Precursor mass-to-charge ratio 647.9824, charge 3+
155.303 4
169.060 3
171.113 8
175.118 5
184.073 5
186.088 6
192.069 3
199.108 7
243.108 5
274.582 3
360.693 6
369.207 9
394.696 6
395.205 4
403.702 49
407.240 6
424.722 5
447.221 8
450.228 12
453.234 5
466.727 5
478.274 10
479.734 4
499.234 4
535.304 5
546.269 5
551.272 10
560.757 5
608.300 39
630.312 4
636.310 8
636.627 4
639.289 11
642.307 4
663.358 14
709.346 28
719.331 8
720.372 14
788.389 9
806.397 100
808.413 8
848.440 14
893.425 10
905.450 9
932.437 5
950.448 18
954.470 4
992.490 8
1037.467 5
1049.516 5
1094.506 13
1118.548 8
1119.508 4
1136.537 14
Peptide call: GLVHAGQGQGSGSPTGTSSTR
P(correct): 99%
Other candidates: none
Modified residues: none
Monoisotopic mass: 1940.9300 Da
Cleavages seen: 16 of 20
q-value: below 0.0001
Precursor neutral mass: 1940.925 Da
Residues whose order the peaks leave open: G1-L2, V3-H4, S18-T20
Explained peaks: 171.113 [b2]; 175.118 [y1]; 186.088 [GQ internal]; 199.108 [PT internal]; 243.108 [GQG internal]; 360.693 [b8^2]; 394.696 [y8-H2O^2]; 403.702 [y8^2]; 407.240 [b4]; 424.722 [b9^2]; 447.221 [y9^2]; 450.228 [y4]; 453.234 [b10^2]; 466.727 [y10-H2O^2]; 478.274 [b5]; 535.304 [b6]; 551.272 [y5]; 608.300 [y6]; 642.307 [parent-NH3^3]; 663.358 [b7]; 709.346 [y7]; 720.372 [b8]; 788.389 [y8-H2O]; 806.397 [y8]; 848.440 [b9]; 893.425 [y9]; 905.450 [b10]; 932.437 [y10-H2O]; 950.448 [y10]; 992.490 [b11]; 1037.467 [y11]; 1049.516 [b12]; 1094.506 [y12]; 1118.548 [b13-H2O]; 1119.508 [b13-NH3]; 1136.537 [b13]

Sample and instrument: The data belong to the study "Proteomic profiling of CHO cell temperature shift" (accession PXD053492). Taxon: Cricetulus griseus. Recorded for this sample: strain: CHO-K1 (monoclonal antibody producing); material: cells; medium: SFM-II; treatment: 37 °C (no shift). Protease for the digest: trypsin. MS2 spectra: HCD, acquired on Orbitrap Eclipse.